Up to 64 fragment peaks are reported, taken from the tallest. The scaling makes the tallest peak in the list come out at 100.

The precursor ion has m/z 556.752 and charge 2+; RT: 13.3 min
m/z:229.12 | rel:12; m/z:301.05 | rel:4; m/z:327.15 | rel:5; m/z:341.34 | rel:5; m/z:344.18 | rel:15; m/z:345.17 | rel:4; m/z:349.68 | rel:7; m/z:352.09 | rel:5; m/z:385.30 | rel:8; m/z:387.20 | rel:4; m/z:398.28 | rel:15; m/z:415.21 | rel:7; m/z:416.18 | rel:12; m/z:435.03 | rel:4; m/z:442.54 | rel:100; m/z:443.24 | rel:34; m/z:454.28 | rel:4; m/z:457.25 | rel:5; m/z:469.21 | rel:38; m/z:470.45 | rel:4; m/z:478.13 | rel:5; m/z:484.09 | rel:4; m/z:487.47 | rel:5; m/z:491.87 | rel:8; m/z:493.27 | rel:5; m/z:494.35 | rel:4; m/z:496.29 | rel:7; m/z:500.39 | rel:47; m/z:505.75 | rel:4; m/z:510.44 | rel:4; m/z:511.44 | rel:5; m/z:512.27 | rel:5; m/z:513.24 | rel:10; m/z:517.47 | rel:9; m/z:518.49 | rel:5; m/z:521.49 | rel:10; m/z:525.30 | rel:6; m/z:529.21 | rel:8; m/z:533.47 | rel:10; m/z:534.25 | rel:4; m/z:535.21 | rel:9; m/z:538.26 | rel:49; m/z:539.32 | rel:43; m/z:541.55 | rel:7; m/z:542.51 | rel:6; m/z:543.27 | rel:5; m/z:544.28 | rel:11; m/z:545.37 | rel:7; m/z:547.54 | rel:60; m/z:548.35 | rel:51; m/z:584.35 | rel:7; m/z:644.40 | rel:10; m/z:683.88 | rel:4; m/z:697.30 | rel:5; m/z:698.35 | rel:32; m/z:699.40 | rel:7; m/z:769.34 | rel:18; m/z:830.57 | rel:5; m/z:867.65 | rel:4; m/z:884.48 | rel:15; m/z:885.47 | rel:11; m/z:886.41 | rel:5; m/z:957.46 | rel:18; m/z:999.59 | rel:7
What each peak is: b2 = 229.12 | y3 = 341.34 | b3 = 344.18 | y7++ = 349.68 | y8++ = 385.30 | a4 = 387.20 | y4 = 398.28 | b4 = 415.21 | y9++ = 442.54 | y5 = 469.21 | y10++ = 500.39 | b5 = 529.21 | prec-H2O++ = 547.54 | y6 = 584.35 | b6 = 644.40 | b7-H2O = 697.30 | y7 = 698.35 | y7 13C = 699.40 | y8 = 769.34 | y9 = 884.48 | y9 13C = 885.47 | b10 = 957.46 | y10 = 999.59
Assignment: LDDANDAGGKH
Certainty: very strong
PTMs: none | Chemical formula: C44H69N15O19 | Calculated mass: 1111.4894 Da | Backbone bonds with an ion: 9 of 10 | Source protein: DNA topoisomerase 2-beta (TOP2B, Q02880) | Protein positions: 462-472 | Cleavage: one end was not made by the enzyme | Order not shown by the fragments: G9-K10

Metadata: The material is from Homo sapiens. Recorded for this sample: strain: HEK293 (protein source); material: recombinant deubiquitinated TOP2B protein, gel band; treatment: none (ERK storage buffer); method: nano C18 LC-MS/MS, LTQ-Orbitrap Velos Pro, CID top-10. The peptides result from digestion with trypsin. Precursors were fragmented using CID. Fragment m/z values are accurate only to about 0.5.